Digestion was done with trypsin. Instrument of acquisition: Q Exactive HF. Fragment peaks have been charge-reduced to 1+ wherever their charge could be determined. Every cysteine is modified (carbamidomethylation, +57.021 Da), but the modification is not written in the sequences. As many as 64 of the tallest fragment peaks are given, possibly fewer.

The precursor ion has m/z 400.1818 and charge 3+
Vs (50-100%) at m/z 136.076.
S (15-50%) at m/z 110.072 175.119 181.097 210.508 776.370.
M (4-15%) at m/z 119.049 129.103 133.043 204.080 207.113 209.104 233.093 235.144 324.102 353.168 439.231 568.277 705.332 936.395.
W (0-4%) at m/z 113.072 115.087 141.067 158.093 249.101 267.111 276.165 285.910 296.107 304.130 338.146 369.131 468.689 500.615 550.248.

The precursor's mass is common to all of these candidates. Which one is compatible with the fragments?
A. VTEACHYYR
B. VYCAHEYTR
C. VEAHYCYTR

Chosen: B (VYCAHEYTR). Count the b and y ions that match: 1 for A, 8 for B and 3 for C.

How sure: very strong
Ions assigned: 136.076 is immonium Y | 110.072 is immonium H | 175.119 is y1+ | 776.370 is y6+ | 705.332 is y5+ | 568.277 is y4+ | 439.231 is y3+ | 235.144 is a2+ | 133.043 is immonium C(cam) | 209.104 is internal AH | 324.102 is internal YC | 353.168 is y5++ | 936.395 is y7+ | 158.093 is y1-NH3+ | 369.131 is internal CAH | 338.146 is internal AHE | 267.111 is internal HE | 296.107 is internal YC-CO | 276.165 is y2+